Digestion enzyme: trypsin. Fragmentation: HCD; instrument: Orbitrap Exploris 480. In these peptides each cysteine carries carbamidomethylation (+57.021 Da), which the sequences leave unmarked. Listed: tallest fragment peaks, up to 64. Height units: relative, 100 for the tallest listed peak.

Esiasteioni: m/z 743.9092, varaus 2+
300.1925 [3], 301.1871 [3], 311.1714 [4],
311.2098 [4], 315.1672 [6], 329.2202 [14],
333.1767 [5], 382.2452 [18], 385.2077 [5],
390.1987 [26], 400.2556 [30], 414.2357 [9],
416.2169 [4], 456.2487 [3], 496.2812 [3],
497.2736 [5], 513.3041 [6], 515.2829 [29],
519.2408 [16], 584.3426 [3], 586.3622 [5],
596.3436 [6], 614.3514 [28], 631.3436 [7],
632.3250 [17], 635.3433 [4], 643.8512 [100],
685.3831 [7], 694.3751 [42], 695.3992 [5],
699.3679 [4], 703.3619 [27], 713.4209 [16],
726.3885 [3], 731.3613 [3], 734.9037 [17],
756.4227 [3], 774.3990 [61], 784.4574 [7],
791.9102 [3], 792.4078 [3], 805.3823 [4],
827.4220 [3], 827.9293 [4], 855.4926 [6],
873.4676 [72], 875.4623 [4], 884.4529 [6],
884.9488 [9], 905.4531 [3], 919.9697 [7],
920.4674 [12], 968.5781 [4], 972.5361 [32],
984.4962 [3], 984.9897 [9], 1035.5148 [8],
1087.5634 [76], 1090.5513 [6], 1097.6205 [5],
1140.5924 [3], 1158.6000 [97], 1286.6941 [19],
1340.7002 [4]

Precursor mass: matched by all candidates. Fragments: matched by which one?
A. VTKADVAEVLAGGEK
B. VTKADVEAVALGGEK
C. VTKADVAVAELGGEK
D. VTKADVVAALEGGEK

Answer: D
A count of matched b and y ions gives 16 for A, 15 for B, 20 for C and 23 for D.

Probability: 99%
Assignments: 301.1871: internal-TKA, 311.2098: b3-H2O, 315.1672: y3-H2O, 329.2202: b3, 333.1767: y3, 382.2452: b4-H2O, 385.2077: internal-ADVV, 390.1987: y4, 400.2556: b4, 414.2357: internal-KADV, 416.2169: internal-TKAD, 497.2736: b5-H2O, 515.2829: b5, 519.2408: y5, 596.3436: b6-H2O, 614.3514: b6, 632.3250: y6, 635.3433: y13-NH3++, 643.8512: y13++, 694.3751: y14++, 703.3619: y7, 713.4209: b7, 734.9037: precursor-H2O++, 774.3990: y8, 784.4574: b8, 855.4926: b9, 873.4676: y9, 968.5781: b10, 972.5361: y10, 1087.5634: y11, 1097.6205: b11, 1140.5924: y12-H2O, 1158.6000: y12, 1286.6941: y13, 1340.7002: b14